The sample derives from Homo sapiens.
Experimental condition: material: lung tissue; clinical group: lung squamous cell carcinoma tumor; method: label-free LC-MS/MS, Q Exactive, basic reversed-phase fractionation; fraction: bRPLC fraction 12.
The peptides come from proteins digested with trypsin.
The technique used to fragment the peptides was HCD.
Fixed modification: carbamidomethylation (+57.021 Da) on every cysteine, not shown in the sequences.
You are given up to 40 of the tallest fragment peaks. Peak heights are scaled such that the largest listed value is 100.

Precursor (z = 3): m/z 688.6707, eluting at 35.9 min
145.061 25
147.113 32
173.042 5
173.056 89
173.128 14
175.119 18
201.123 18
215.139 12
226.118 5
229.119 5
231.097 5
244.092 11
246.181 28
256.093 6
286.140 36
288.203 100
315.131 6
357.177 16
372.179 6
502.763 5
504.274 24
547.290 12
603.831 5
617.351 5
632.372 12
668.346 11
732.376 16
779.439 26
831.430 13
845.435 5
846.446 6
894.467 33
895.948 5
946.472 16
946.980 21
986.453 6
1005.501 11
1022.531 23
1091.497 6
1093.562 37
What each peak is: y1 +K (147.11), y2 +V (246.18), y4 +EE (504.27), y5 +L (617.35), y6 +D (732.38), y14++ (831.43), y15++ +E (895.95), y16++ +T (946.47), b1 +(carb)-E (173.06), b8 (986.45), b2-H2O (256.09), a1 (145.06), int LEE (372.18), y16++ isotope (946.98)
Rank 1: (carb)-ETEGLRQEMSKDLEEVK [confident]
PTMs: carbamylation on the N-terminus; Chemical formula: C84H142N24O34S; Mass error: +3.0 ppm; Explained intensity: 40%; Bonds covered: 9 of 16; From protein: Apolipoprotein A-I (APOA1, P02647); Position in protein: 102-118; Order not fixed by the main ion series: G4-E8, M9-K11